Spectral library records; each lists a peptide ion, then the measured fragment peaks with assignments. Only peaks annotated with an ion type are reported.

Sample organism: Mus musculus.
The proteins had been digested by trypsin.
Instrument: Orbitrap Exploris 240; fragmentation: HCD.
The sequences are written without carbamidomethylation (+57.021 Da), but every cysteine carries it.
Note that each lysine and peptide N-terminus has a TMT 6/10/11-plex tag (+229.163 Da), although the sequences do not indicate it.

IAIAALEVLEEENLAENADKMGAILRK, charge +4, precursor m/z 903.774
230.169 43 cleaved tag
376.275 38 y1+
458.972 21 y8+++
527.375 22 b3+
598.414 20 b4+
669.449 77 b5+
687.955 34 y8++
782.534 37 b6+
838.007 18 y11++
911.576 100 b7+
938.047 46 y13++
994.591 22 y14++
1010.646 34 b8+
1051.610 24 y15++
1116.132 18 y16++
1180.653 19 y17++
1245.175 21 y18++
1301.717 15 y19++
Certainty: very high

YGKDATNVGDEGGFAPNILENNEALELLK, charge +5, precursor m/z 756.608
120.081 75 F immonium
136.075 8 Y immonium
184.108 5 internal PN-CO
212.103 30 internal PN
215.139 7 internal LE-CO
229.093 3 internal NN
230.170 17 cleaved tag
243.134 9 internal LE
244.093 5 internal EN
325.187 19 internal PNI
358.135 5 internal ENN
376.275 84 y1+
438.271 5 internal PNIL
461.773 15 b4++
489.359 75 y2+
547.816 6 b6++
567.313 7 internal PNILE
602.443 43 y3+
604.837 29 b7++
654.371 25 b8++
682.882 15 b9++
731.486 36 y4+
740.395 48 b10++
804.916 16 b11++
833.427 18 b12++
844.570 18 y5+
852.932 7 b13-H2O++
861.938 100 b13++
915.608 10 y6+
922.542 4 b4+
926.466 3 b14-H2O++
935.470 40 b14++
970.991 55 b15++
1044.649 4 y7+
1076.539 10 b17++
1133.082 5 b18++
1401.780 5 y10+
Certainty: very high

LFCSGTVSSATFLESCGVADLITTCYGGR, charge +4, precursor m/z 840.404
120.081 100 F immonium
133.043 20 C(cam) immonium
136.075 44 Y immonium
175.119 24 y1+
230.169 54 cleaved tag
343.253 11 b1+
490.323 12 b2+
612.254 17 y5+
650.355 13 b3+
713.303 34 y6+
794.404 21 b5+
814.349 81 y7+
877.441 51 b6-H2O+
895.454 46 b6+
927.434 26 y8+
994.523 31 b7+
1040.516 18 y9+
1155.548 19 y10+
1226.586 24 y11+
1382.670 11 y13+
Certainty: very high

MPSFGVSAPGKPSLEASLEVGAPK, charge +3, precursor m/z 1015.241
120.081 14 F immonium
230.170 100 cleaved tag
333.215 30 a1+
361.210 54 b1+
376.275 18 y1+
473.328 85 y2+
512.338 6 internal PGK
544.364 10 y3+
545.295 6 b3+
601.386 29 y4+
664.368 6 a4+
692.363 9 b4+
700.454 16 y5+
749.384 9 b5+
759.430 28 b11++
820.457 5 a6+
829.498 10 y6+
848.453 10 b6+
935.487 12 b7+
942.580 7 y7+
972.541 6 b15++
973.036 8 b15++ iso1
978.528 4 a8+
988.512 4 b8-H2O+
1006.523 17 b8+
1019.598 19 y16++
1029.616 7 y8+
1051.576 7 b17++
1055.121 5 y17++
1098.632 7 y18++
1100.650 7 y9+
1172.636 10 b19++
1173.136 17 b19++ iso1
1176.678 5 y20++
1229.690 6 y10+
1286.199 6 b22++
1342.254 9 y23++
1342.759 18 y23++ iso1
1526.860 18 y13+
Certainty: very high

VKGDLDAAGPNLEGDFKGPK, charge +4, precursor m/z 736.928
120.081 32 F immonium
212.103 10 internal PN
230.170 100 cleaved tag
376.276 78 y1+
429.776 38 b4++
473.330 16 y2+
512.340 15 y3-H2O+
517.841 43 y5++
530.349 22 y3+
543.831 64 b6++
579.350 26 b7++
603.866 24 y7++
614.869 23 b8++
643.379 26 b9++
668.388 13 y8++
724.928 12 y9++
732.425 8 precursor-H2O++++
732.672 11 precursor-NH3++++
732.925 9 precursor-NH3++++ iso1
748.928 16 b11++
830.475 12 y11++
858.990 14 y12++
859.488 20 y12++ iso1
1086.656 15 b6+
1157.695 10 b7+
1228.731 9 b8+
1285.757 9 b9+
Certainty: very high